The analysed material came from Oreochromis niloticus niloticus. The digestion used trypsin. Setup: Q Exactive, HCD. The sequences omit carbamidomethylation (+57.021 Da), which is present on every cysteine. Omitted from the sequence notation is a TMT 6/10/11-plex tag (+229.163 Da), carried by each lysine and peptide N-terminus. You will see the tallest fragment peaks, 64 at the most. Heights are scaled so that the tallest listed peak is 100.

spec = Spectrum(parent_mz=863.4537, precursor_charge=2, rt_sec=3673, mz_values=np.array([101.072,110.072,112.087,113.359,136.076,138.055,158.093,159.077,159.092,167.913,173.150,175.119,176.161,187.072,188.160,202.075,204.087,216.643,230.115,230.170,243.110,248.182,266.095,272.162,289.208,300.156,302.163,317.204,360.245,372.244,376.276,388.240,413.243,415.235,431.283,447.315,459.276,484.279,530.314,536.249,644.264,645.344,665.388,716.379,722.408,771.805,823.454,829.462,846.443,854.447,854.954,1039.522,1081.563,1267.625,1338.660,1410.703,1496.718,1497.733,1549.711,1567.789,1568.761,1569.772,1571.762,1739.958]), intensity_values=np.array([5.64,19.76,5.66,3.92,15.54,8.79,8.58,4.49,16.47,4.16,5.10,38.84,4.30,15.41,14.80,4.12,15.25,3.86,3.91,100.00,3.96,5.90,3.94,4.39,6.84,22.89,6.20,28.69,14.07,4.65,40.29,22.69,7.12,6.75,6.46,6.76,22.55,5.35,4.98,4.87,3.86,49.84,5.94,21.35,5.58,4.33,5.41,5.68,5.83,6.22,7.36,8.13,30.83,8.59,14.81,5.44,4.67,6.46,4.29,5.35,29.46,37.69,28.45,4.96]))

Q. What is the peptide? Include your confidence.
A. SAAADALSSAVSQYR
How sure: confident, 99%

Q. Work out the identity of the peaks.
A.
| m/z | ion |
|---|---|
| 230.170 | intact tag |
| 645.344 | b5 |
| 175.119 | y1 |
| 1081.563 | y10 |
| 317.204 | b1 |
| 300.156 | int(DAL) |
| 388.240 | b2 |
| 459.276 | b3 |
| 716.379 | b6 |
| 136.076 | immonium Y |
| 1338.660 | y13 |
| 360.245 | a2 |
| 1267.625 | y12 |
| 158.093 | y1-NH3 |
| 854.954 | precursor-H2O 2+ 13C |
| 289.208 | a1 |
| 431.283 | a3 |
| 854.447 | precursor-H2O 2+ |
| 829.462 | b7 |
| 112.087 | immonium R-NH3 |
| 101.072 | immonium Q |
| 530.314 | b4 |
| 536.249 | y4-NH3 |
| 272.162 | int(ALS) |

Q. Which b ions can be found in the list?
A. b1, b2, b3, b4, b5, b6 and b7.

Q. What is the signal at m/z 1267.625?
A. It is y12 at m/z 1267.625: the last 12 residues (ADALSSAVSQYR), charge 1+.